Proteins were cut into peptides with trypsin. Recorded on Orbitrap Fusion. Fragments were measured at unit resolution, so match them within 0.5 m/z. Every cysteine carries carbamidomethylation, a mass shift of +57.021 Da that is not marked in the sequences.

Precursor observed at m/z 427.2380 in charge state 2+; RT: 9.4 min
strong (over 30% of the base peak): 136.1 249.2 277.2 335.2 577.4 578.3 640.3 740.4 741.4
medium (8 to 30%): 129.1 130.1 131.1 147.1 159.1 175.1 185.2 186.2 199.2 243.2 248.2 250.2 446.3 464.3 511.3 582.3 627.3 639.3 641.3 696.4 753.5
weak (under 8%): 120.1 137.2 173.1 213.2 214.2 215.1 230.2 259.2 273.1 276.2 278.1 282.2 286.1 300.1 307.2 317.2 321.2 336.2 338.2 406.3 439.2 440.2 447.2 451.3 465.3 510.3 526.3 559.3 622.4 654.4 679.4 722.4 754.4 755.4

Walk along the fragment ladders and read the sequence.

Taking the precursor at m/z 427.2380 with its charge of 2+, we get a neutral mass of 852.461 Da.

y series read C-terminus first; origin at water plus a proton (19.018):
y1 147.1: +128.1 = K/Q
y2 248.2: +101.1 = T
y3 335.2: +87.0 = S
y4 464.3: +129.1 = E
y5 577.4: +113.1 = L/I
y6 740.4: +163.0 = Y
Delta mass, final y ion to intact peptide (MH+): 113.1 = L/I

It matches IYLESTK, which is 852.459 Da by calculation. Telling L from I or K from Q takes more than these masses.

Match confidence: very strong, 99%
Peak assignments: 129.1 y1-H2O, 136.1 imm. Y, 147.1 y1, 230.2 y2-H2O, 248.2 y2, 249.2 a2, 259.2 b2-H2O, 277.2 b2, 317.2 y3-H2O, 335.2 y3, 446.3 y4-H2O, 464.3 y4, 465.3 y4 isotope, 559.3 y5-H2O, 577.4 y5, 578.3 y5 isotope, 722.4 y6-H2O, 740.4 y6, 741.4 y6 isotope